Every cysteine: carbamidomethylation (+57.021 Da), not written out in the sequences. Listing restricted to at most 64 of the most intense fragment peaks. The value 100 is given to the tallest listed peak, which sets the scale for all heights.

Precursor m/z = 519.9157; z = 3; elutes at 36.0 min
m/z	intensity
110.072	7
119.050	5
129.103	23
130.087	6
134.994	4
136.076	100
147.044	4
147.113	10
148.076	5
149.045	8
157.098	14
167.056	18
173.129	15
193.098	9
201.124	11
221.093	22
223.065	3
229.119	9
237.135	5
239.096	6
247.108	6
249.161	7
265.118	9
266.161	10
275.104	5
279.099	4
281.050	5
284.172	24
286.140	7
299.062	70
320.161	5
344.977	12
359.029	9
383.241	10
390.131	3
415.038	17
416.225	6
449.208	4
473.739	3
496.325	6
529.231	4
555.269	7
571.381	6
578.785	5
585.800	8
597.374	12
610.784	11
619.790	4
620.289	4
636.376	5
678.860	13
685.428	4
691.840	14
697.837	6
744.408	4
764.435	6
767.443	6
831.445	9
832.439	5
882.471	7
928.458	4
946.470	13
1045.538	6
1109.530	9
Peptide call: YGVEYDSM[Oxidation]TLVHK
Conf.: near certain
Modifications: oxidation on M8 | Formula: C69H104N16O23S | Share of listed intensity explained: 59% | Protein: Tripartite motif-containing protein 16-like protein (TRIM16L, Q309B1) | Residues: 293-305 | Stretches of unproven order: none
Assigned peaks:
  110.072 immonium H
  129.103 y1-H2O
  130.087 y1-NH3
  136.076 immonium Y
  147.113 y1
  157.098 int(GV)
  193.098 a2
  201.124 int(VE-CO)
  221.093 b2
  229.119 int(VE)
  237.135 int(VH)
  266.161 y2-H2O
  279.099 int(YD)
  284.172 y2
  286.140 int(GVE)
  320.161 b3
  383.241 y3
  416.225 y7^2
  449.208 b4
  473.739 y8^2
  496.325 y4
  555.269 y9^2
  597.374 y5
  610.784 y10-H2O^2
  619.790 y10^2
  620.289 y10^2+i
  697.837 y12^2
  744.408 y6
  767.443 y7-CH4SO
  831.445 y7
  882.471 y8-CH4SO
  928.458 y8-H2O
  946.470 y8
  1045.538 y9-CH4SO
  1109.530 y9

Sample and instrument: Organism of origin: Homo sapiens. Fragmentation = HCD.